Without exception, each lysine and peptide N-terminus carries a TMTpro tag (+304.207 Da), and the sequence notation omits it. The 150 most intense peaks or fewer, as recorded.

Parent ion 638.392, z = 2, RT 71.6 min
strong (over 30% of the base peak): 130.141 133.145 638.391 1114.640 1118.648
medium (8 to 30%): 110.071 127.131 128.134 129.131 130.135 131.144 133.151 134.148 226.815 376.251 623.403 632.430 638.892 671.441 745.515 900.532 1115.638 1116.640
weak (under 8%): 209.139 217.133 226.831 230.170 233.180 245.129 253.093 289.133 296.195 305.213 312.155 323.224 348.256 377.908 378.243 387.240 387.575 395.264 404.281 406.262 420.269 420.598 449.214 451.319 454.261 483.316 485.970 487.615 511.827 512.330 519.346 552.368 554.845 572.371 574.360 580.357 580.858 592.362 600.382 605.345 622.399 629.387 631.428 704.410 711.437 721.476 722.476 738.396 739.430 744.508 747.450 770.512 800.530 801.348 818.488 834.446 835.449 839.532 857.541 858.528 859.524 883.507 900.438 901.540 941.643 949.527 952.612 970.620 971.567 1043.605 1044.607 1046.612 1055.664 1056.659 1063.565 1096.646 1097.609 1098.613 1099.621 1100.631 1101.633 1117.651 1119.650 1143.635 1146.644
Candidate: APVVVSIMR
Confidence in the match: high
PTMs: only the fixed ones
Calculated mass: 1274.7705 Da
Matched intensity: 49%
Bonds covered: 6 of 8
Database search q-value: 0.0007
From protein: Uracil phosphoribosyltransferase (upp, Q6MMU2)
Position in protein: 72-80
Neutral mass: 1274.769 Da
Ion assignments: 605.345 is y5, 704.410 is y6, 900.532 is y8, 376.251 is b1, 572.371 is b3, 671.441 is b4, 770.512 is b5, 857.541 is b6, 970.620 is b7, 289.133 is y2-NH3, 245.129 is y4-NH3 2+, 883.507 is y8-NH3, 839.532 is b6-H2O, 952.612 is b7-H2O, 348.256 is a1, 629.387 is parent-H2O 2+, 638.391 is parent 2+, 305.213 is whole tag, 127.131 is reporter ion, 128.134 is reporter ion, 129.131 is reporter ion, 130.135 is reporter ion, 130.141 is reporter ion, 131.144 is reporter ion, 133.145 is reporter ion, 133.151 is reporter ion, 134.148 is reporter ion, 638.892 is parent 2+ 13C, 901.540 is y8 13C
Further peaks fit a co-eluting peptide: TILLPVDHVATK [z=3] - 451.319 is y1, 519.346 is b2, 552.368 is y2, 623.403 is y3, 632.430 is b3, 722.476 is y4, 745.515 is b4, 1056.659 is b7

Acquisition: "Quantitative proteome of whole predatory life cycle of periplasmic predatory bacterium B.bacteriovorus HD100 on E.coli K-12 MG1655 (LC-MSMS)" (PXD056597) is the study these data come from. Sample species: Bdellovibrio bacteriovorus HD100. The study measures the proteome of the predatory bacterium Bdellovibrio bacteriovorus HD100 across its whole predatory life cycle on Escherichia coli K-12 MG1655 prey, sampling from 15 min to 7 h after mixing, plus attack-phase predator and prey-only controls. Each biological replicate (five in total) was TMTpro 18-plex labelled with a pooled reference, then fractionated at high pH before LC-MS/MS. Experimental condition: strain: HD100 and K-12 MG1655; material: cell pellet; genotype: wild type; medium: Ca/HEPES buffer. The peptides come from proteins digested with trypsin. The instrument was Orbitrap Fusion Lumos.